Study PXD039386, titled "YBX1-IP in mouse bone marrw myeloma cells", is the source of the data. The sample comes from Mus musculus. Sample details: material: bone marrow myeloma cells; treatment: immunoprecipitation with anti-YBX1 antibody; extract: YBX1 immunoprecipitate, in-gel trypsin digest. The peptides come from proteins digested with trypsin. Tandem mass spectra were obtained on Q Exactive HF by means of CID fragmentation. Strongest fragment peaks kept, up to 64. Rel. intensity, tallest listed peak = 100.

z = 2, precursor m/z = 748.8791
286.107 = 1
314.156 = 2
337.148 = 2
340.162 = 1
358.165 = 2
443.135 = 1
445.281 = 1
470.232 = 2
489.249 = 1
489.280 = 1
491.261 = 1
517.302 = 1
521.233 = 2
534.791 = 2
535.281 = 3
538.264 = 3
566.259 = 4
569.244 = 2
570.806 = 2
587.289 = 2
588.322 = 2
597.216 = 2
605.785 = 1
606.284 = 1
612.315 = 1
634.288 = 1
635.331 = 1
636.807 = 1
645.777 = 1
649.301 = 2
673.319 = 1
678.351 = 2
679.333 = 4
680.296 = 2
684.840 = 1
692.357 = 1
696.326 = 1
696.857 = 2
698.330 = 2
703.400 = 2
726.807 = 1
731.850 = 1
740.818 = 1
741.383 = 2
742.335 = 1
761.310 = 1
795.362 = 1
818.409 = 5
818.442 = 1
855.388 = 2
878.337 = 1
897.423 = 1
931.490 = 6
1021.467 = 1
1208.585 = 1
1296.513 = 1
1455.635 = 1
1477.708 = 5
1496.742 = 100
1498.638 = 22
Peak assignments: y7+ 818.409; y8+ 931.490; y9++ 534.791; b3+ 358.165; b5+ 566.259; b6+ 679.333; b11+ 1208.585; a5+ 538.264; precursor+ 1496.742
Peptide: DLEAHIDTANKNR [good]
Modified residues: none
Explained intensity: 57%
Backbone bonds with an ion: 5 of 12
Protein match: Myosin-9 (Myh9, Q8VDD5)